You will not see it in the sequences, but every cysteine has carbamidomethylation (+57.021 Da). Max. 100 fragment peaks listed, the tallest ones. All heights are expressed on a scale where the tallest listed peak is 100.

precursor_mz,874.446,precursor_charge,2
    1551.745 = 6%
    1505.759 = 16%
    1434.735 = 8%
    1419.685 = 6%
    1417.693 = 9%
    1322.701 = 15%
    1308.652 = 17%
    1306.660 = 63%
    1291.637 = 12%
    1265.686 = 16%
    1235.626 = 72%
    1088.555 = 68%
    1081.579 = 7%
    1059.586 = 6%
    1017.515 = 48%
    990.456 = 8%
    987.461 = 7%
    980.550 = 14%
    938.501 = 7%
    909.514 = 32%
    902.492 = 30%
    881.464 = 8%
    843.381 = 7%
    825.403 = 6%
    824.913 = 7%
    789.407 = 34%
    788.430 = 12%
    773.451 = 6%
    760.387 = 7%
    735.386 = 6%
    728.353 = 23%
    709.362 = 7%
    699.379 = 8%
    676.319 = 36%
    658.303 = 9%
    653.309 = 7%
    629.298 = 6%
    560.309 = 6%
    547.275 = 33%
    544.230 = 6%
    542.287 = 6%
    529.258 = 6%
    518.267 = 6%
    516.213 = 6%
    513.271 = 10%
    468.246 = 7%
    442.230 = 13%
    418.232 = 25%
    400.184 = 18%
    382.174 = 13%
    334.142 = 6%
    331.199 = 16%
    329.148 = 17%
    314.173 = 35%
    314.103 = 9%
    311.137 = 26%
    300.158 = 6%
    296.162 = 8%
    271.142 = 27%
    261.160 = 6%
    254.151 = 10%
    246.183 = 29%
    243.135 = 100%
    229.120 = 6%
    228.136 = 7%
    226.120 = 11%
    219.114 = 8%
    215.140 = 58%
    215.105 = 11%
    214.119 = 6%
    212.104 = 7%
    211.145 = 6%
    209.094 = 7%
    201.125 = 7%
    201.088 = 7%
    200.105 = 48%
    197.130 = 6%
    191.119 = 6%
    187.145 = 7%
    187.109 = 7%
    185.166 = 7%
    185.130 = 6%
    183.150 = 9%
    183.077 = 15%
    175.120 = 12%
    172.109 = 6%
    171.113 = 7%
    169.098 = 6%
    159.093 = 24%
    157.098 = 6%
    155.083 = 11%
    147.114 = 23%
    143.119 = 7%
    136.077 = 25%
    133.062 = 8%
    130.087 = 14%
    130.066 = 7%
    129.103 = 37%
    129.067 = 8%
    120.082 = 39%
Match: IEAQAFADLLEEGDVK
Certainty: 99%
Calculated monoisotopic mass: 1746.8676 Da
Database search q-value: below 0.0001
Neutral mass: 1746.877 Da
Matched peaks:
y_1: 147.114
y_2: 246.183
y_4: 418.232
y_5: 547.275
y_6: 676.319
y_7: 789.407
y_8: 902.492
y_9: 1017.515
y_10: 1088.555
y_11: 1235.626
y_12: 1306.660
y_13: 1434.735
y_14: 1505.759
b_2: 243.135
b_3: 314.173
b_4: 442.230
b_5: 513.271
y_1-H2O: 129.103
y_1-NH3: 130.087
y_6-H2O: 658.303
y_13-NH3: 1417.693
b_3-H2O: 296.162
a_2: 215.140
int. AQ-CO: 172.109
int. EA-H2O: 183.077
int. DV-CO: 187.109
int. AF-CO: 191.119
int. AQ: 200.105
int. EA: 201.088
int. DL-CO: 201.125
int. DV: 215.105
int. AF: 219.114
int. DL: 229.120
int. AQA: 271.142
int. ADL: 300.158
int. EAQ-H2O: 311.137
int. EAQ: 329.148
int. FAD: 334.142
int. EAQA: 400.184
immonium F: 120.082

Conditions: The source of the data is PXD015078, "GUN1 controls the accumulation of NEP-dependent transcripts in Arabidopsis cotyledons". The sample is from Arabidopsis thaliana. Recorded for this sample: strain: Col-0; genotype: wild type; material: seedlings (cotyledons); treatment: lincomycin; time: 6 days after sowing; extract: soluble protein fraction. The protease here was trypsin. Mass spectrometer used: Q Exactive.